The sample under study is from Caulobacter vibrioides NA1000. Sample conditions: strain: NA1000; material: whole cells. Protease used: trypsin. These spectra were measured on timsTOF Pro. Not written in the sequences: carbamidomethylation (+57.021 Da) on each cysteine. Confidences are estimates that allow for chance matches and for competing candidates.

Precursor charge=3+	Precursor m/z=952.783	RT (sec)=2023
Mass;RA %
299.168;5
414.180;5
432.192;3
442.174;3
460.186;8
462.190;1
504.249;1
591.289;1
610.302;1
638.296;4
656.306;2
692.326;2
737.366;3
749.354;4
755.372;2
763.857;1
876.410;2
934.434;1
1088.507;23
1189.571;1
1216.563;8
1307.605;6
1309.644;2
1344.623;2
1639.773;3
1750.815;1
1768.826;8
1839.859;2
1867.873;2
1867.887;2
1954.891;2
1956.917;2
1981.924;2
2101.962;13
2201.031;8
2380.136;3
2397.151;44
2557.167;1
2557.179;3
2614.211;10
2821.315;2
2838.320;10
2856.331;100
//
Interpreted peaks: {"y5": 504.249, "y6": 591.289, "y7": 692.326, "y8": 749.354, "y10": 934.434, "y13": 1216.563, "y14": 1344.623, "y19": 1839.859, "y20": 1954.891, "y21": 2101.962, "y22": 2201.031, "y24": 2397.151, "y25": 2557.179, "y26": 2614.211, "y26++": 1307.605, "b4": 460.186, "b6": 656.306, "b7": 755.372, "b10": 1088.507, "b16": 1768.826, "y24-NH3": 2380.136, "b4-H2O": 442.174, "b6-H2O": 638.296, "b7-H2O": 737.366, "b16-H2O": 1750.815, "b16-NH3++": 876.410, "a4": 432.192, "parent": 2856.331, "GCPV internal": 414.180}
Peptide call: EIGCPVVFDATHSVQQPGGQGTSSGGQR - 0.99
Modified residues: only the fixed ones
Cleavages seen: 16 of 27
Protein's organism: Caulobacter vibrioides
Order taken from the database: E1-I2, P5-V6, T11-V14, P17-G18, G19-Q20, S24-R28